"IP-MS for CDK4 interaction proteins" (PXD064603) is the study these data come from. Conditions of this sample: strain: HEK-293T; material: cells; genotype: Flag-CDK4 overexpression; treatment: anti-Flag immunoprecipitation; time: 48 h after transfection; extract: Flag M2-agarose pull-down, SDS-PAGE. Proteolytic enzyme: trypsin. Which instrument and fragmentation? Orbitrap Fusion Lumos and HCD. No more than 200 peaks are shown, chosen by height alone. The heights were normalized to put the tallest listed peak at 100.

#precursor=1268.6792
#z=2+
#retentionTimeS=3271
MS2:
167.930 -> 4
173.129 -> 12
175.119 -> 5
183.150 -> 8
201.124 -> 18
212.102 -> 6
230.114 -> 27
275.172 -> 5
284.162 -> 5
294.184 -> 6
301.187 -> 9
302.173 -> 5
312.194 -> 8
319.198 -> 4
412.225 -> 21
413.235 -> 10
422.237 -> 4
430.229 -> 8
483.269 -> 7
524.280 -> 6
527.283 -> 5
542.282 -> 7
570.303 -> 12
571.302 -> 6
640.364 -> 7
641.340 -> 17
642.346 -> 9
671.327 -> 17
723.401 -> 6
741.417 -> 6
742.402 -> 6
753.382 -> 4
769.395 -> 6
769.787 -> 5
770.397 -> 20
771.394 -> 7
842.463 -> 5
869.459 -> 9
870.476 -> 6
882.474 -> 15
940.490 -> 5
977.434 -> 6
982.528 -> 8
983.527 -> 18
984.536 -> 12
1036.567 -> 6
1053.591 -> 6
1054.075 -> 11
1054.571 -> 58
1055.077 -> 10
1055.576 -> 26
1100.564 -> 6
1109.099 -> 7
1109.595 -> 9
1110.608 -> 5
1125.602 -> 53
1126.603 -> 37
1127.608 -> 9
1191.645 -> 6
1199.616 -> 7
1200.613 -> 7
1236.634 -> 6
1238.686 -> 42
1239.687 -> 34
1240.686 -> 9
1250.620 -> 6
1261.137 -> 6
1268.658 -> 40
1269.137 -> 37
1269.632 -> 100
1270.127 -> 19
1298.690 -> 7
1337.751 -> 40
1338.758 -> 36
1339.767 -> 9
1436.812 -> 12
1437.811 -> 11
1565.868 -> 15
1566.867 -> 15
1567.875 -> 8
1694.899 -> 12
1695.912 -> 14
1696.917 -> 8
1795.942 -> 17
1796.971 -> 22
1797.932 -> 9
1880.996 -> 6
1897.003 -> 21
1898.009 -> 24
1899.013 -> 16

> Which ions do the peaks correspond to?
ion	m/z
a2	173.129
b2	201.124
internal TQ-18	212.102
internal TQ	230.114
y2	275.172
b3-18	284.162
internal PIT-18	294.184
b3	302.173
internal PIT	312.194
y3	412.225
b4	430.229
y4	483.269
b5	527.283
internal PITTE	542.282
y5	570.303
y5 isotope	571.302
b6	640.364
y6	641.340
y6 isotope	642.346
internal PITTEE	671.327
b7-18	723.401
b7	741.417
y7	769.395
b8	842.463
y8	882.474
y18-17^2+	940.490
y9	983.527
y9 isotope	984.536
y10-18	1036.567
y20^2+	1054.075
y10	1054.571
y10 isotope	1055.576
b10	1100.564
y21-18^2+	1109.099
y21-18^2+ isotope	1109.595
y11	1125.602
y11 isotope	1126.603
y11 2nd isotope	1127.608
b11	1199.616
b11 isotope	1200.613
y12	1238.686
y12 isotope	1239.687
y12 2nd isotope	1240.686
b12	1298.690
y13	1337.751
y13 isotope	1338.758
y13 2nd isotope	1339.767
y14	1436.812
y14 isotope	1437.811
y15	1565.868
y15 isotope	1566.867
y15 2nd isotope	1567.875
y16	1694.899
y16 isotope	1695.912
y16 2nd isotope	1696.917
y17	1795.942
y18	1897.003
y18 isotope	1898.009
y18 2nd isotope	1899.013

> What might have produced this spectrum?
SLTQPITTEEVVIAATLQASAHQK
Match confidence: 0.90

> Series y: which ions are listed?
y2, y3, y4, y5, y6, y7, y8, y9, y10, y11, y12, y13, y14, y15, y16, y17, y18 and y20.

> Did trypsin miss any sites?
Missed cleavages: none.

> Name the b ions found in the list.
b2, b3, b4, b5, b6, b7, b8, b10, b11 and b12.

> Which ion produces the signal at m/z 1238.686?
The ion y12 gives the peak at m/z 1238.686; it corresponds to the last 12 residues (IAATLQASAHQK), charge 1+.